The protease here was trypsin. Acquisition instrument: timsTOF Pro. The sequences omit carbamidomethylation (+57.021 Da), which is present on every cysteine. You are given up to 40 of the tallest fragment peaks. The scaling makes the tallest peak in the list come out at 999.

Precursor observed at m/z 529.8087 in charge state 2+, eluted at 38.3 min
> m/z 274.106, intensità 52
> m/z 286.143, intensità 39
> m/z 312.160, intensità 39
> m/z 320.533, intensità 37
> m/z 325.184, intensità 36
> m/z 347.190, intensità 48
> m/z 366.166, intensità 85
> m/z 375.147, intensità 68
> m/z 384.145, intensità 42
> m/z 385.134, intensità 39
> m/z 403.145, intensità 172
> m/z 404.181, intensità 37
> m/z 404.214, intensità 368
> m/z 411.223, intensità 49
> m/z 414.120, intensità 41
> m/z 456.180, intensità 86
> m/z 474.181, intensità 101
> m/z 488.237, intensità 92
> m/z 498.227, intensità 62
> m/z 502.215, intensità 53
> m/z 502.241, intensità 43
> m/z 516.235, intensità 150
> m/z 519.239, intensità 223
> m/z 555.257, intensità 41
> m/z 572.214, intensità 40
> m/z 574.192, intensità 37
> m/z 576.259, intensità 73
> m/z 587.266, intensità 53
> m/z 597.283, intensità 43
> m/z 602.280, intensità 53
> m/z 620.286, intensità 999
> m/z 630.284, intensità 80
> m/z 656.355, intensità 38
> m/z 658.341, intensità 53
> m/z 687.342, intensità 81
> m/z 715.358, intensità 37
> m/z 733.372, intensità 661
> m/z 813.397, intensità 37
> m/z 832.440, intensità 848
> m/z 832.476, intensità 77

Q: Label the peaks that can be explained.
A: 347.19 [y3 +EAK] | 404.21 [y4 +G] | 519.24 [y5 +D] | 620.29 [y6 +T] | 733.37 [y7 +I] | 832.44 [y8 +V] | 502.22 [y5-NH3] | 602.28 [y6-H2O] | 715.36 [y7-H2O] | 403.15 [internal-TDGE]

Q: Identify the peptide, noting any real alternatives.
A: LIVITDGEAK
Match confidence: firm, 99%
Other candidates: none close